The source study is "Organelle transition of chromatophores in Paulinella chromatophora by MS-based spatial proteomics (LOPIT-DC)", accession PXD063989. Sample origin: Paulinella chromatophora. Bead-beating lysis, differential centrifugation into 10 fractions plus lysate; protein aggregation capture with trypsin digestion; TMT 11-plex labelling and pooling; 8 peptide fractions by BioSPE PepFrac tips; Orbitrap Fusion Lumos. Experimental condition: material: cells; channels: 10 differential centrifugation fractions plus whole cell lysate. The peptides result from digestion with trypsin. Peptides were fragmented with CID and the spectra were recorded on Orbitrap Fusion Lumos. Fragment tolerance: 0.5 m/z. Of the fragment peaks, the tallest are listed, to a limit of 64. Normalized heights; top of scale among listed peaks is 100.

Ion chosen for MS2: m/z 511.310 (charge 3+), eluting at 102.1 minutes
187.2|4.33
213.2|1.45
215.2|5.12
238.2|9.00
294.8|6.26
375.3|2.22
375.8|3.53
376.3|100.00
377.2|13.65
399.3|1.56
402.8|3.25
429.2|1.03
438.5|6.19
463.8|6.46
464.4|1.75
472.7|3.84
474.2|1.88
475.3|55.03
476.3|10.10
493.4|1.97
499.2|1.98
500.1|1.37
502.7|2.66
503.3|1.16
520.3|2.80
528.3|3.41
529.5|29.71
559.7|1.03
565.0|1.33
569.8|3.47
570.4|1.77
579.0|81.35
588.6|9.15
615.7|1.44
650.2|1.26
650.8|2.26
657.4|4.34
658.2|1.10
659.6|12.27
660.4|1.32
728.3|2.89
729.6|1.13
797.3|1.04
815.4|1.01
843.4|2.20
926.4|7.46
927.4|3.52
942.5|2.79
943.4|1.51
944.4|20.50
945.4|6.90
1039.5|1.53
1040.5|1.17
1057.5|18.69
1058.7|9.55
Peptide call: TLSLLEASELVK[TMT6plex] - very high, 99%
Mods: a TMT 6/10/11-plex tag on K12
Elemental formula: C66[13C]4H123N14[15N]O22
Bond coverage: 7 of 11
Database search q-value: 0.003
Fragment assignments:
y1 376.3
y2 475.3
y2(2+) 238.2
y3 588.6
y3(2+) 294.8
y5(2+) 402.8
y6(2+) 438.5
y7(2+) 502.7
y10(2+) 659.6
b2 215.2
b5 528.3
b6 657.4
b7 728.3
b9 944.4
b9(2+) 472.7
b10 1057.5
b10(2+) 529.5
b11(2+) 579.0
b9-18 926.4
b9-18(2+) 463.8
b10-18(2+) 520.3
b11-18(2+) 569.8
a2 187.2
y1 13C 377.2
y2 13C 476.3
b6 13C 658.2
b9-18 13C 927.4
b9 13C 945.4